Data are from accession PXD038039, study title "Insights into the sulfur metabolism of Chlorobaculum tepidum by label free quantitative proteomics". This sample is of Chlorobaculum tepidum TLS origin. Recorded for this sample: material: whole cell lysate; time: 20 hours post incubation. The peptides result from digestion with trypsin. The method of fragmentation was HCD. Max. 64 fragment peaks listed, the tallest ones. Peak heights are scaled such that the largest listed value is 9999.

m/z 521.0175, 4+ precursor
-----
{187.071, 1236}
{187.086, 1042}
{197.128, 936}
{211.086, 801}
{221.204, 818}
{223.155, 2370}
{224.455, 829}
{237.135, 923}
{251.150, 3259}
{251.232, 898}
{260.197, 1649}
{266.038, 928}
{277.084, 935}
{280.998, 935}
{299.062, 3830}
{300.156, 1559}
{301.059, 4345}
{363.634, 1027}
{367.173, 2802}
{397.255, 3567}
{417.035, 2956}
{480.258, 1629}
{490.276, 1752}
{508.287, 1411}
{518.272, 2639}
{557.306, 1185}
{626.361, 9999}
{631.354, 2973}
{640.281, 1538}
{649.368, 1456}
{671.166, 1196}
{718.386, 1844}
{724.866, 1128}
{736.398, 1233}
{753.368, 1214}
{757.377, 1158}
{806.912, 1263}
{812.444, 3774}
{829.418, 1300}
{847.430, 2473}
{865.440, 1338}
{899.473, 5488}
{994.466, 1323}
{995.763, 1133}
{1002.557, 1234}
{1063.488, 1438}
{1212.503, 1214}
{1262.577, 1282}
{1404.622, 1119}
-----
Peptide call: GIEGLVHISEM(ox)SWTQHIK - fairly high
Calculated monoisotopic mass: 2080.0412 Da
Precursor error: -0.1 ppm
Bonds covered: 8 of 17
Residues whose order the peaks leave open: G1-E3, G4-I8, S9-E10, T14-Q15, I17-K18
What each peak is:
260.20  y2
300.16  b3
367.17  TQH internal
397.26  y3
480.26  TQHI internal
508.29  y4-NH3
518.27  b10++
626.36  y5
812.44  y6
899.47  y7
1262.58  y10